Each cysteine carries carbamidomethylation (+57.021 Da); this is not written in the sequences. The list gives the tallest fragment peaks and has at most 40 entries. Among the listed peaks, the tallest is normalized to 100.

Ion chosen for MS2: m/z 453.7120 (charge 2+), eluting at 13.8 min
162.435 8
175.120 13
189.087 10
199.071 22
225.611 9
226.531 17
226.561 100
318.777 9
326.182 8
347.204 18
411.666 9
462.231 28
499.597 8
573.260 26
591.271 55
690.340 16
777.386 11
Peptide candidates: {"ESVEDTAR": 0.99}
Theoretical neutral mass: 905.4090 Da | Explained intensity: 54% | Bond coverage: 6 of 7 | Neutral mass: 905.409 Da | Residues whose order the peaks leave open: T6-A7
Annotated peaks: 591.271: y5, 462.231: y4, 573.260: y5-18, 199.071: b2-18, 347.204: y3, 690.340: y6, 175.120: y1, 777.386: y7, 189.087: a2

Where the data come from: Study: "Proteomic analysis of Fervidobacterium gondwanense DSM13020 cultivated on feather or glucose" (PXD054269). The sample was prepared from Fervidobacterium gondwanense DSM 13020. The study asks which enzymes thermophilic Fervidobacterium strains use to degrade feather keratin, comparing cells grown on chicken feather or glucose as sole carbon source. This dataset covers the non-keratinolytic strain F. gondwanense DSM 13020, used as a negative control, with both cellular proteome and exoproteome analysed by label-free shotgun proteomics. Conditions of this sample: strain: DSM 13020; genome: CP126501. The protease here was trypsin. Acquired on Orbitrap Exploris 480.